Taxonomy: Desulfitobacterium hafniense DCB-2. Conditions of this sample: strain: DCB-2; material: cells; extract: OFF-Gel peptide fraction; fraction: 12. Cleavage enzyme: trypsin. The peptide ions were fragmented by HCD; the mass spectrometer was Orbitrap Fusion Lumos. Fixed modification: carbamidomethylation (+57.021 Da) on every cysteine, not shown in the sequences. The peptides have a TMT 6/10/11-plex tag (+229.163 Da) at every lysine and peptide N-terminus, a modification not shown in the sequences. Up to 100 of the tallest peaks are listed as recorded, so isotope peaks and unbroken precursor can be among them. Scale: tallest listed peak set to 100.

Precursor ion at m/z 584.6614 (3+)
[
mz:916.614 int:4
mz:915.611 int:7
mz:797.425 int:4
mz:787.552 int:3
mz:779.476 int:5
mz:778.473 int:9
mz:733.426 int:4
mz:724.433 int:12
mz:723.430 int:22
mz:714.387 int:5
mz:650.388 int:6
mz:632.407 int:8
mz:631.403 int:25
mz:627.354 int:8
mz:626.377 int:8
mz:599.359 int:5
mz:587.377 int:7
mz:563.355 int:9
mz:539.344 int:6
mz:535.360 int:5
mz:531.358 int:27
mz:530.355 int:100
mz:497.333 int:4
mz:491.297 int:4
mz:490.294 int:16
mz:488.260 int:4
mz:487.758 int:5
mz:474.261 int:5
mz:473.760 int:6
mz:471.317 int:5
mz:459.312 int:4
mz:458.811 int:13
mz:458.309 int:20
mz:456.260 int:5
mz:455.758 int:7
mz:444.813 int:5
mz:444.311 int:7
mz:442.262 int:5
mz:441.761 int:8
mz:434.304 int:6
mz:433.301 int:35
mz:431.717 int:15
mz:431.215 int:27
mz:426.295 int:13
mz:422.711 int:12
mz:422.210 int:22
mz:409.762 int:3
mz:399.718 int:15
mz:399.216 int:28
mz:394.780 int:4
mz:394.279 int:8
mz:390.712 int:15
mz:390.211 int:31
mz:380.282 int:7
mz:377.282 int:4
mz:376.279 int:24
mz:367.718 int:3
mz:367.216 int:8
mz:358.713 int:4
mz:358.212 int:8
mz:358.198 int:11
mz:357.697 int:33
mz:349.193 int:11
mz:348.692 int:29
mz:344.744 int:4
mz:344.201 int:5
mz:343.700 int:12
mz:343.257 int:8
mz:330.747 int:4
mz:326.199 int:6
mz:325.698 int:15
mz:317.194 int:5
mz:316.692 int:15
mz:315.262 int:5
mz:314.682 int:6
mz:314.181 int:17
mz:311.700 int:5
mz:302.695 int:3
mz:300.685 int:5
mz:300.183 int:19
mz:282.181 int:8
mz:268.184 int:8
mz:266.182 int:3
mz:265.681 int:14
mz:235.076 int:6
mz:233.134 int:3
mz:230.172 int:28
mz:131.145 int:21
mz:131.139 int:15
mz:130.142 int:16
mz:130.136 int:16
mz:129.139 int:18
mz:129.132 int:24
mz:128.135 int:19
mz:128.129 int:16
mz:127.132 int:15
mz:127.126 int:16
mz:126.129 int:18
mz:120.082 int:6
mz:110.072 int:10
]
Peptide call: LM[Oxidation]HSM[Oxidation]LFTPGK
Assignment confidence: 0.99
PTMs: oxidation on M2 and oxidation on M5
Formula: C73[13C]8H132N16[15N]2O20S2
Calculated monoisotopic mass: 1750.9516 Da
Mass error: +6.2 ppm
Backbone bonds with an ion: 10 of 10
Taxon: Desulfitobacterium hafniense
Precursor neutral mass: 1750.962 Da
Peak annotations: 376.279 (y1), 433.301 (y2), 530.355 (y3), 265.681 (y3++), 631.403 (y4), 778.473 (y5), 343.257 (b1), 490.294 (b2), 627.354 (b3), 314.181 (b3++), 714.387 (b4), 357.697 (b4++), 431.215 (b5++), 487.758 (b6++), 426.295 (b2-CH4SO), 563.355 (b3-CH4SO), 650.388 (b4-CH4SO), 348.692 (b4-H2O++), 797.425 (b5-CH4SO), 422.210 (b5-H2O++), 315.262 (a1), 599.359 (a3), 235.076 (SM[Oxidation] internal), 110.072 (H immonium), 120.082 (F immonium), 230.172 (cleaved tag), 126.129 (reporter), 127.126 (reporter), 127.132 (reporter), 128.129 (reporter), 128.135 (reporter), 129.132 (reporter), 129.139 (reporter), 130.136 (reporter), 130.142 (reporter), 131.139 (reporter), 131.145 (reporter), 266.182 (y3++ 13C), 314.682 (b3++ 13C), 349.193 (b4-H2O++ 13C), 358.198 (b4++ 13C), 377.282 (y1 13C), 422.711 (b5-H2O++ 13C), 431.717 (b5++ 13C), 434.304 (y2 13C), 488.260 (b6++ 13C), 491.297 (b2 13C), 531.358 (y3 13C), 632.407 (y4 13C), 779.476 (y5 13C)